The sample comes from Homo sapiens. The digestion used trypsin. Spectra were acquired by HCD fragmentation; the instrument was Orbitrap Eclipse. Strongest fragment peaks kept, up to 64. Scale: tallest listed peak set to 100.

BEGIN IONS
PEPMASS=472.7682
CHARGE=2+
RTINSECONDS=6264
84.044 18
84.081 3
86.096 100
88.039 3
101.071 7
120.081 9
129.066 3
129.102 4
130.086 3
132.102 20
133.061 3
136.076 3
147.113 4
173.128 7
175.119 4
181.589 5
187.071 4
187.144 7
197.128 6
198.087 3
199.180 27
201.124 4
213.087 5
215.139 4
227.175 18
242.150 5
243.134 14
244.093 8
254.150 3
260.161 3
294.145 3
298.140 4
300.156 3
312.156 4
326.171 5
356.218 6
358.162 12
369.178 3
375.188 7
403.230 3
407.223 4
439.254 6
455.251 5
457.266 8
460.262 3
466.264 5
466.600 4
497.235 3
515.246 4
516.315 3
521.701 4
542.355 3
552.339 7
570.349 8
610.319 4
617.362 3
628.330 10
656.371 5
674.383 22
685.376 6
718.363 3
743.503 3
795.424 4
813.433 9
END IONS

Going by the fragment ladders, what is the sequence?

The precursor at m/z 472.7682, charge 2+, has a neutral mass of 943.522 Da.

y ladder as read from the C-terminus, with water plus a proton (19.018) as the base:
y1 132.102: +113.084 = L/I
y2 260.161: +128.059 = Q
y3 375.188: +115.027 = D
y? 718.363: +343.175 = a gap, left open
From the final y ion to the full peptide (MH+): 226.17 = maybe L/I + L/I

In the b series, reading runs from the N-terminus and begins at a proton (1.007):
b2 227.175: +226.168 = maybe L/I + L/I
b3 356.218: +129.043 = E
b4 457.266: +101.048 = T
b5 570.349: +113.083 = L/I
b6 685.376: +115.027 = D
b7 813.433: +128.057 = Q
Step from the last b ion to MH+ less water: 113.09 = L/I

Together the steps give [226.168]ETLDQL, with each open stretch written as its mass. L = Leu or Ile.

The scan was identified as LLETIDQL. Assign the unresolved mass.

226.168 Da is LL, whose residues add up to 226.168.
Calculated mass 943.523 Da; observed 943.522 Da.

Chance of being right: 99%
Labelled peaks:
132.102: y1
260.161: y2
375.188: y3
718.363: y6
227.175: b2
356.218: b3
457.266: b4
570.349: b5
685.376: b6
813.433: b7
242.150: y2-H2O
243.134: y2-NH3
358.162: y3-NH3
439.254: b4-H2O
552.339: b5-H2O
795.424: b7-H2O
199.180: a2
542.355: a5
187.144: int. TI-CO
197.128: int. TI-H2O
215.139: int. TI
244.093: int. DQ
84.044: Imm-E-H2O
86.096: Imm-L/I
88.039: Imm-D
101.071: Imm-Q